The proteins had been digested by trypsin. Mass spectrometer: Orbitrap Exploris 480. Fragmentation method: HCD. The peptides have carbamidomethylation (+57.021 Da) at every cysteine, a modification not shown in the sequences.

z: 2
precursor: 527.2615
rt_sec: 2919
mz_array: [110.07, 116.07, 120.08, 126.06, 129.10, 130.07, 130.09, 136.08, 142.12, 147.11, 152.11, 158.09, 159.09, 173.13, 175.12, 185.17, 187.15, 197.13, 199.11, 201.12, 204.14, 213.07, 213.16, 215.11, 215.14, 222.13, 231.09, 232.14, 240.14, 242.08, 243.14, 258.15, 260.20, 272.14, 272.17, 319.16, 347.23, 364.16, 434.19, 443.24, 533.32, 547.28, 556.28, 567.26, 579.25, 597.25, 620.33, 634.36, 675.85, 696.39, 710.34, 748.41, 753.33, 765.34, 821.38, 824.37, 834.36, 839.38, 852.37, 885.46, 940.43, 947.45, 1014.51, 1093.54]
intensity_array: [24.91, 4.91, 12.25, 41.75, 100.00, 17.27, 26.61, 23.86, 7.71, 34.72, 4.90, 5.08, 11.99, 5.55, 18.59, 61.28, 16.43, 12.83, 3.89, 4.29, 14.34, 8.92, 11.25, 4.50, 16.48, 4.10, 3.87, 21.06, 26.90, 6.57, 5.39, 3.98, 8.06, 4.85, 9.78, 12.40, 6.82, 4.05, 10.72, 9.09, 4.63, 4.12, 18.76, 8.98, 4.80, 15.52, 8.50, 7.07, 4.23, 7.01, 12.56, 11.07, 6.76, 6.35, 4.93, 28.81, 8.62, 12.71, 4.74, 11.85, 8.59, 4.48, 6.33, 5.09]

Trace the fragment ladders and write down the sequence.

In neutral form, the 2+ precursor at m/z 527.2615 has a mass of 1052.508 Da.

Reading from the C-terminal end, the y series starts at water plus a proton (19.018):
y1 147.11: +128.09 = K
y2 204.14: +57.03 = G
y3 319.16: +115.02 = D
y4 434.19: +115.03 = D
y5 597.25: +163.06 = Y
y6 710.34: +113.09 = L/I
y7 839.38: +129.04 = E
y8 940.43: +101.05 = T
MH+ exceeds the last y ion by 113.09, corresponding to L/I

The b series is read from the N-terminus and starts from a proton (1.007):
b2 215.14: +214.13 = perhaps L/I + T (order unknown)
b? 620.33: +405.19 = residues not identified by this step

The assignment is LTELYDDGK, and calculation gives its mass as 1052.503 Da. Caveat: nothing in these steps tells L from I.

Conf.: 99%
What each peak is: 147.11 y1, 204.14 y2, 319.16 y3, 434.19 y4, 597.25 y5, 710.34 y6, 839.38 y7, 940.43 y8, 215.14 b2, 620.33 b5, 129.10 y1-18, 130.09 y1-17, 579.25 y5-18, 821.38 y7-18, 197.13 b2-18, 187.15 a2, 136.08 imm Y
Likely interfering peptide: VIEKPEHNTWSIK (3+), giving 213.16 b2, 260.20 y2, 347.23 y3, 634.36 y5, 885.46 y7, 1014.51 y8